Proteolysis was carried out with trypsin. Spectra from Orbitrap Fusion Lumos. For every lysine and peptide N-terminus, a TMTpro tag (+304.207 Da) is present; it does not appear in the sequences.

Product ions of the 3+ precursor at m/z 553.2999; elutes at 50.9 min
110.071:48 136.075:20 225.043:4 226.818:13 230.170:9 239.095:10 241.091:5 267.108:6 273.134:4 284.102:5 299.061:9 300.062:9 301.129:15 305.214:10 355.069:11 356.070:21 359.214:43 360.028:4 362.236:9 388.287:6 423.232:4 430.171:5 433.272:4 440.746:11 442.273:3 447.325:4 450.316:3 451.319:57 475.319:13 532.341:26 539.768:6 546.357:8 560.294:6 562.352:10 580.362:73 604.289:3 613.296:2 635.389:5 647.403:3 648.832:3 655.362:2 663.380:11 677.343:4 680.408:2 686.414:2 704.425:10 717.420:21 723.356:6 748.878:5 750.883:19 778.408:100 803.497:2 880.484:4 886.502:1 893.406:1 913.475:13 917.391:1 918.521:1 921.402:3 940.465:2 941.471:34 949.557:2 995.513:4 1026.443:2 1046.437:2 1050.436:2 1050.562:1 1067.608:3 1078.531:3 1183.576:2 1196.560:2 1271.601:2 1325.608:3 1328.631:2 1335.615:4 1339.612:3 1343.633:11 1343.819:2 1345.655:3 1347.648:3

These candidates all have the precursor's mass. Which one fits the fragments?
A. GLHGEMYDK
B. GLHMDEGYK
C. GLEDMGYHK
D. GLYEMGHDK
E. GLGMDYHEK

Option E: GLGMDYHEK.

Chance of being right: 99%
Fragment annotation: H immonium at 110.071, Y immonium at 136.075, internal HE at 267.108, internal YH-CO at 273.134, internal YH at 301.129, whole tag at 305.214, y3^2 at 359.214, b1 at 362.236, internal YHE at 430.171, y4^2 at 440.746, a2 at 447.325, y1 at 451.319, b2 at 475.319, b3 at 532.341, b7^2 at 539.768, y2-H2O at 562.352, y2 at 580.362, b8^2 at 604.289, a4 at 635.389, y8^2 at 648.832, b4 at 663.380, y3 at 717.420, b5 at 778.408, y4 at 880.484, a6 at 913.475, b6 at 941.471, y5 at 995.513, b7 at 1078.531, y7 at 1183.576